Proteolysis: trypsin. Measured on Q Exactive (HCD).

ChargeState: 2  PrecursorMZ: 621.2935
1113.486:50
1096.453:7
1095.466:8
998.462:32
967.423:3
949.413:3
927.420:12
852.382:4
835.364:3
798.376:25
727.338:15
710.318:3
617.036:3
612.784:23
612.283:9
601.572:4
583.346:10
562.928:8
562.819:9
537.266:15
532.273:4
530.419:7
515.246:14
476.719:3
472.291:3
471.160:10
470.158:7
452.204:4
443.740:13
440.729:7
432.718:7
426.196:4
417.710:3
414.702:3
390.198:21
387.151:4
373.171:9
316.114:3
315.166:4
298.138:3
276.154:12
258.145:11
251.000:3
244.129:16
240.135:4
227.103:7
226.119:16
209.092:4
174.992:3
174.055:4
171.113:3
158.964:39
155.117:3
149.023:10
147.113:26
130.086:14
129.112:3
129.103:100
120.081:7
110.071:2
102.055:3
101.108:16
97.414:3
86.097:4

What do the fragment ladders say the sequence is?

Precursor neutral mass is 1240.572 Da (m/z 621.2935, charge state 2+).

y ladder, starting at 19.018 for water plus a proton, read from the C-terminus:
y1 147.113: +128.095 = K
y2 276.154: +129.041 = E
y3 390.198: +114.044 = N
y4 537.266: +147.068 = F
y5 727.338: +190.072 = W(+3.99)
y6 798.376: +71.038 = A
y7 927.420: +129.044 = E
y8 998.462: +71.042 = A
y9 1113.486: +115.024 = D
Gap from the last y ion to MH+: 128.09 = K

Beginning at a proton (1.007), read the b ions from the N-terminus:
b2 244.129: +243.122 = a gap that may be D + K, or R + S (this step gives no order)
b3 315.166: +71.037 = A
b5 515.246: +200.080 = a gap that may be A + E, or C + P (this step gives no order)
b? 852.382: +337.136 = a stretch that the mass alone does not identify
b? 1095.466: +243.084 = a gap that may be D + Q, or E + N, or G + W (this step gives no order)
From the end of the b ladder to the whole peptide (MH+, less water): 128.10 = K

Calculated mass 1240.572 Da; matched peptide KDAEAW[+3.9949]FNEK.

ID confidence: high
Peak identities:
- 101.11: a1
- 102.06: E immonium
- 120.08: F immonium
- 129.10: y1-18
- 130.09: y1-17
- 147.11: y1
- 226.12: b2-18
- 227.10: b2-17
- 244.13: b2
- 258.15: y2-18
- 276.15: y2
- 298.14: b3-17
- 315.17: b3
- 316.11: internal DAE
- 373.17: y3-17
- 387.15: internal DAEA
- 390.20: y3
- 426.20: b4-18
- 515.25: b5
- 537.27: y4
- 612.28: precursor-18^2
- 612.78: precursor-17^2
- 710.32: y5-17
- 727.34: y5
- 798.38: y6
- 835.36: b7-17
- 852.38: b7
- 927.42: y7
- 949.41: b8-17
- 998.46: y8
- 1095.47: b9
- 1096.45: y9-17
- 1113.49: y9